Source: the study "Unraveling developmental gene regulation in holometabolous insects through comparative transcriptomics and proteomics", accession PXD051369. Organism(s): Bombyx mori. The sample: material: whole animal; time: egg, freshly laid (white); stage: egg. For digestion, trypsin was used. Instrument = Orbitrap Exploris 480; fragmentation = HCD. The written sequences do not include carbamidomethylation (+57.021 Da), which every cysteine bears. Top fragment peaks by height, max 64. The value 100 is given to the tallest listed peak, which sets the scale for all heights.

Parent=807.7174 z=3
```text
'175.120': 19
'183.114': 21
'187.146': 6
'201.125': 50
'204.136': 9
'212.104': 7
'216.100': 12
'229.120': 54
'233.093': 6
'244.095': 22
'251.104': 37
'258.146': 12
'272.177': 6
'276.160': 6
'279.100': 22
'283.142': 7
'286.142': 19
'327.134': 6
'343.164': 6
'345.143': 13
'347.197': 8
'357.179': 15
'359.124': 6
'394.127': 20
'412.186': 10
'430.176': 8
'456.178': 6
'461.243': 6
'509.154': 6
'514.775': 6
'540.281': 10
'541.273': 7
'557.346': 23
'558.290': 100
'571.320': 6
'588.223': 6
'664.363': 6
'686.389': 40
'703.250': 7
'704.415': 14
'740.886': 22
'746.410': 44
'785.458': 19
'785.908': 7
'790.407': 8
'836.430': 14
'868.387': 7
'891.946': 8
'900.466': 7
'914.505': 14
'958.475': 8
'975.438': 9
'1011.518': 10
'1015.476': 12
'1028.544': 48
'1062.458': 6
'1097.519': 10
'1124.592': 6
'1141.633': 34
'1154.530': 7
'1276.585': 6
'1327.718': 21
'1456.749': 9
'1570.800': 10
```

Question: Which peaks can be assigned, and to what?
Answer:
m/z 201.13: a2
m/z 212.10: int PN
m/z 216.10: int TN
m/z 229.12: b2
m/z 244.10: int DQ
m/z 251.10: int DY-CO
m/z 258.15: y2-H2O
m/z 276.16: y2
m/z 279.10: int DY
m/z 283.14: int PNA
m/z 327.13: int DQT-H2O
m/z 343.16: int NEV
m/z 345.14: int DQT
m/z 347.20: y3
m/z 357.18: int LNE
m/z 359.12: int DDQ
m/z 394.13: int DYD
m/z 412.19: int PNAE
m/z 430.18: int NEW
m/z 461.24: y4
m/z 509.15: int DYDD
m/z 514.78: y9^2
m/z 540.28: y5-H2O
m/z 541.27: y5-NH3
m/z 558.29: y5
m/z 571.32: y10^2
m/z 664.36: y11^2
m/z 686.39: y6
m/z 785.46: y7
m/z 785.91: y13^2
m/z 836.43: y14^2
m/z 891.95: y15-NH3^2
m/z 900.47: y15^2
m/z 914.51: y8
m/z 1011.52: y9-NH3
m/z 1015.48: y17^2
m/z 1028.54: y9
m/z 1124.59: y10-NH3
m/z 1141.63: y10
m/z 1154.53: y19^2
m/z 1327.72: y11
m/z 1456.75: y12
m/z 1570.80: y13

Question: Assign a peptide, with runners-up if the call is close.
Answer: IDYDDQTNEWLNEVKPNAEK, 0.99

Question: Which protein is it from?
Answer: STI1 domain-containing protein (101742938, A0A8R2AL80), residues 215 to 234.

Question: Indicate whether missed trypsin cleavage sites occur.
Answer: Zero.